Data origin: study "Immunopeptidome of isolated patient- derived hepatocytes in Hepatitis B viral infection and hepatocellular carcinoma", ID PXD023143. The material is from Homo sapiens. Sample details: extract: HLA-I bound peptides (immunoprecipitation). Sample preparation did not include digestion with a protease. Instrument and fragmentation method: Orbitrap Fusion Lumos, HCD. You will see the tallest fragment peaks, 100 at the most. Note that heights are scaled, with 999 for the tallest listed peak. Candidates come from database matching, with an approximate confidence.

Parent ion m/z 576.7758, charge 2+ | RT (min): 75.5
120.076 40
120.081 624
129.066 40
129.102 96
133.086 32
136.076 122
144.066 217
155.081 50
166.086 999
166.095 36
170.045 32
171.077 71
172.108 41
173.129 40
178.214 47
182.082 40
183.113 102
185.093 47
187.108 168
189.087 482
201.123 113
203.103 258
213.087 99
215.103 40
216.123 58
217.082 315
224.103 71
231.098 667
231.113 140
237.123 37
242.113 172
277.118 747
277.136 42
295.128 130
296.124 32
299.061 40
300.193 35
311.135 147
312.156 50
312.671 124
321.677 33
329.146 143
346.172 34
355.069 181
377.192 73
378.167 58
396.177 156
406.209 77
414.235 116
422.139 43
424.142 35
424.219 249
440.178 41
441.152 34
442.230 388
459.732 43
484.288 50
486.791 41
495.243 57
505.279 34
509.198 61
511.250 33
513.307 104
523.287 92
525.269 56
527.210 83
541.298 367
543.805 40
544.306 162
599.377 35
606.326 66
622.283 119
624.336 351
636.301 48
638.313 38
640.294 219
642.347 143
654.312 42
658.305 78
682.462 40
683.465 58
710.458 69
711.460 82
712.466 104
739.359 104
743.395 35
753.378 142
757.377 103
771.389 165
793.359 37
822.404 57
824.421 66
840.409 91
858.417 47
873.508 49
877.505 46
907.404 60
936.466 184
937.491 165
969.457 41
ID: DTPGSSIVTEF
Certainty: firm
Mods: none | Elemental formula: C50H77N11O20 | Bonds covered: 5 of 10 | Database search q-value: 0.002 | From protein: Solute carrier family 22 member 1 (SLC22A1, O15245) | Taxon: Homo sapiens
Assigned peaks:
166.09 y1
277.12 y2-H2O
120.08 imm F
189.09 a2
442.23 int PGSSI
541.30 int PGSSIV
217.08 b2
640.29 b7-H2O
936.47 y9
242.11 int PGS
396.18 y3
329.15 int PGSS
295.13 y2
739.36 b8-H2O
757.38 b8
840.41 b9-H2O
527.21 b6-H2O
658.31 b7
224.10 int PGS-H2O
378.17 y3-H2O
495.24 y4
858.42 b9
440.18 b5-H2O
969.46 b10-H2O
300.19 int SIV
296.12 b3-H2O